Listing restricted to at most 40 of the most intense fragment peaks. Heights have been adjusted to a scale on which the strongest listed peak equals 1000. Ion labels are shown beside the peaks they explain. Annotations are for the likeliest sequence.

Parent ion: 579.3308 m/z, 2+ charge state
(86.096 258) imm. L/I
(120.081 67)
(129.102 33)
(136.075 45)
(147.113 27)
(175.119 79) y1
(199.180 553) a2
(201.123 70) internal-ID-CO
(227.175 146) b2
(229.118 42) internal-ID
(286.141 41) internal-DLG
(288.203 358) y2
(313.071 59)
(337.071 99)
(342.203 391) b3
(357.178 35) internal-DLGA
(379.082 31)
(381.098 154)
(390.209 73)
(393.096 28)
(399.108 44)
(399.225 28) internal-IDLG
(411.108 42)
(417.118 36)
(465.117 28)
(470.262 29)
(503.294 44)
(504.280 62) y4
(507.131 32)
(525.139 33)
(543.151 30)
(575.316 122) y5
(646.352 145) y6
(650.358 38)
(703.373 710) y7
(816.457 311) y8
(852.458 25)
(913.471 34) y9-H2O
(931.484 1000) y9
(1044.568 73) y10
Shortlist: {"IIDLGAATDLR": 0.99}
Modifications: none
Elemental formula: C50H88N14O17
Mass error: +1.6 ppm
Bond coverage: 9 of 10
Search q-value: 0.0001
From protein: non-specific serine/threonine protein kinase (KIW84_022900, A0A9D5B780)
Location: 309-319
Organism: Pisum sativum
Measured neutral mass: 1156.647 Da
Residues the ladder does not order: T8-D9

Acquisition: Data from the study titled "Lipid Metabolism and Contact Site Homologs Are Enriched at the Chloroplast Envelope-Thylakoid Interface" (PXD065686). The material is from Lathyrus oleraceus. Recorded for this sample: material: chloroplast membrane fraction; extract: sucrose gradient membrane fraction, in-gel tryptic digest. Protease: trypsin. Tandem mass spectra were obtained on Orbitrap Eclipse.